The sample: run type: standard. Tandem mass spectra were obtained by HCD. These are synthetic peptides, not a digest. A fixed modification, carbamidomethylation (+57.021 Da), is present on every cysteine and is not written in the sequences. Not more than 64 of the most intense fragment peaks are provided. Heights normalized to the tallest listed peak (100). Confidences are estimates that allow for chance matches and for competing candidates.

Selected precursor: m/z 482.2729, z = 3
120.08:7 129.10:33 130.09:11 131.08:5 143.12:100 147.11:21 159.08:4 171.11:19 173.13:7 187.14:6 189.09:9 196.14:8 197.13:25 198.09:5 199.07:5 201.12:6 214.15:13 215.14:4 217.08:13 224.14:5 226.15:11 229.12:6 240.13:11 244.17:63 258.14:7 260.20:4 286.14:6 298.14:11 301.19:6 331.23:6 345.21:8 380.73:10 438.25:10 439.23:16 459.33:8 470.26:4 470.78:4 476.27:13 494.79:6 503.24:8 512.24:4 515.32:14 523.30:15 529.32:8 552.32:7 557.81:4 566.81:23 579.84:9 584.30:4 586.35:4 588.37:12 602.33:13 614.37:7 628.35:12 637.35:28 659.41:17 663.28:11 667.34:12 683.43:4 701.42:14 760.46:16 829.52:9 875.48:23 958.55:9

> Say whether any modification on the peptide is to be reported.
No modification to report.

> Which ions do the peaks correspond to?
147.11 → y1 +K
260.20 → y2 +L
331.23 → y3 +A
459.33 → y4 +K
588.37 → y5 +E
659.41 → y6 +A
760.46 → y7 +T
380.73 → y7++
875.48 → y8 +D
438.25 → y8++
494.79 → y9++ +L
523.30 → y10++ +G
566.81 → y11++ +S
602.33 → y12++ +A
129.10 → y1-H2O
130.09 → y1-NH3
557.81 → y11-H2O++
224.14 → b2-H2O
439.23 → b5-H2O
552.32 → b6-H2O
667.34 → b7-H2O
584.30 → b12-H2O++
214.15 → a2
476.27 → p-H2O+++
240.13 → internal-SGL-H2O
258.14 → internal-SGL
286.14 → internal-GLD

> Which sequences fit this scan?
QLASGLDTAEKALK
Estimated confidence: firm, 99%
Other candidates: -

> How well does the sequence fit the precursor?
Calculated m/z: 482.2717; error: +2.5 ppm.

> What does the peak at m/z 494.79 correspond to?
m/z 494.79 is due to y9++, that is, the last 9 residues (LDTAEKALK), charge 2+.

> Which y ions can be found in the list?
y1, y2, y3, y4, y5, y6, y7, y8, y9, y10, y11 and y12.